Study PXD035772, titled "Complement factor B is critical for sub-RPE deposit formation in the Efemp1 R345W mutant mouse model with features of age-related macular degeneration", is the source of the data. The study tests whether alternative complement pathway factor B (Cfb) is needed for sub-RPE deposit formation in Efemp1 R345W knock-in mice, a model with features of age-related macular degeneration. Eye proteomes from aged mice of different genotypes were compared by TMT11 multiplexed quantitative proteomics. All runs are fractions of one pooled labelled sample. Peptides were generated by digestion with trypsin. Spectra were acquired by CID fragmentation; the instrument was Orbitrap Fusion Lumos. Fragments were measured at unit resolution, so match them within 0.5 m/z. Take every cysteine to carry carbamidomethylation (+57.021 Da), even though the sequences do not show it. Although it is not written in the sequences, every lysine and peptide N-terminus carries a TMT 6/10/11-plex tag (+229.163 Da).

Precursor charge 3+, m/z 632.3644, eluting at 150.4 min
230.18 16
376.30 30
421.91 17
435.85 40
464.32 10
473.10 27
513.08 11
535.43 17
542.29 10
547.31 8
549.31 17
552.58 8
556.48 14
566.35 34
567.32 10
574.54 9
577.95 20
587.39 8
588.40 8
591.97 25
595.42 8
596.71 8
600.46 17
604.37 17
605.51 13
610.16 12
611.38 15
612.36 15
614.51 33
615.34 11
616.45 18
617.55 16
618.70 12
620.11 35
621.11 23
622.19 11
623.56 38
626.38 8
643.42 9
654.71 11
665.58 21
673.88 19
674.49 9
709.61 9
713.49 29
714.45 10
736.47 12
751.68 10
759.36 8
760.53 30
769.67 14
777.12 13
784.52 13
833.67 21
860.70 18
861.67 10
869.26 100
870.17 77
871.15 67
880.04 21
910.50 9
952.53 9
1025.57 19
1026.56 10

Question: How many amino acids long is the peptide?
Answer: Residues: 12.

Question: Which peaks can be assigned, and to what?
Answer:
y1 +K 376.30
y2 +W[+3.9949] 566.35
y4 +AF 784.52
y7 +GPS 1025.57
y8++ +E 577.95
y11++ +LRE 777.12
b5++ 435.85
b6++ +G 464.32
b8++ +PS 556.48
b9++ +A 591.97
b10++ +F 665.58
b11++ +W[+3.9949] 760.53
y2-NH3 549.31
b3-NH3 595.42
b8-H2O++ 547.31
b7++ or y7++ 513.08
y3 or a4 713.49
precursor-H2O+++ 626.38
y2 isotope 567.32
y7 isotope 1026.56

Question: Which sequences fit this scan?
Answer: ILREEGPSAFW[+3.9949]K - fairly confident, 90%

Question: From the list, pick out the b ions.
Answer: b5, b6, b8, b9, b10 and b11.

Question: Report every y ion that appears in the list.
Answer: y1, y2, y4, y7, y8 and y11.